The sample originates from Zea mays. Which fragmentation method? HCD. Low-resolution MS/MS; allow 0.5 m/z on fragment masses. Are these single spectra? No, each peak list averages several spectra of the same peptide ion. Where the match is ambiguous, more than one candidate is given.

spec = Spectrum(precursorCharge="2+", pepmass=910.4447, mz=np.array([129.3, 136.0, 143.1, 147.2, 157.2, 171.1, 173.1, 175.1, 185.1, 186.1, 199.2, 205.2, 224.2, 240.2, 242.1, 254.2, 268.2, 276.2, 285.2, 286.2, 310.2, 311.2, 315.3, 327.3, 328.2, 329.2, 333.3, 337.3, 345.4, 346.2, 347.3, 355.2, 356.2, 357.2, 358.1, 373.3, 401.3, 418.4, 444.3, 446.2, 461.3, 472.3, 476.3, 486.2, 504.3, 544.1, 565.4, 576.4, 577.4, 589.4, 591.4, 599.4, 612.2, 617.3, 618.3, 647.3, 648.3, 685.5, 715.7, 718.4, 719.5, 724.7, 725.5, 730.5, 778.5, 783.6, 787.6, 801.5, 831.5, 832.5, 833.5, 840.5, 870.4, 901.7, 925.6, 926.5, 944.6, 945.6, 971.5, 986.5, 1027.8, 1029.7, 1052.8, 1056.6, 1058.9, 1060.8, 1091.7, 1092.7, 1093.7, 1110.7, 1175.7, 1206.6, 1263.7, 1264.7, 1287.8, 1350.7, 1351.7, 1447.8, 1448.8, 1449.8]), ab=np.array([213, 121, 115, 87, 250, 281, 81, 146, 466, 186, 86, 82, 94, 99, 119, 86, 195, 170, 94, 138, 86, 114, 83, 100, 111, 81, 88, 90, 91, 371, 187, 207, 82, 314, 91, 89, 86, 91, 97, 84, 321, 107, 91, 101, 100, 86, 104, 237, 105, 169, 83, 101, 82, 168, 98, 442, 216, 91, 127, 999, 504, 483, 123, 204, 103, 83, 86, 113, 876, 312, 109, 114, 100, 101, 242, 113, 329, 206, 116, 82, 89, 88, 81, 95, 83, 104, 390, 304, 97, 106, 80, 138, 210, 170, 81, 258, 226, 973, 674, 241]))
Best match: LATSPSGDFLLAADDNGR
Probability: 99%
Modified residues: none; Elemental formula: C77H122N22O29; Calculated monoisotopic mass: 1818.8748 Da; Explained intensity: 59%
Assigned peaks:
  175.1 y1
  346.2 y3
  461.3 y4
  576.4 y5
  647.3 y6
  718.4 y7
  831.5 y8
  944.6 y9
  1091.7 y10
  1206.6 y11
  1263.7 y12
  1350.7 y13
  1447.8 y14
  724.7 y14^2
  185.1 b2
  286.2 b3
  373.3 b4
  328.2 y3-H2O
  444.3 y4-NH3
  268.2 b3-H2O
  355.2 b4-H2O
  971.5 b10-H2O
  345.4 a4
  157.2 a2 or y1-H2O
  901.7 prec-H2O^2
  577.4 y5 iso1
  648.3 y6 iso1
  719.5 y7 iso1
  832.5 y8 iso1
  945.6 y9 iso1
  1092.7 y10 iso1
  1264.7 y12 iso1
  1351.7 y13 iso1
  1448.8 y14 iso1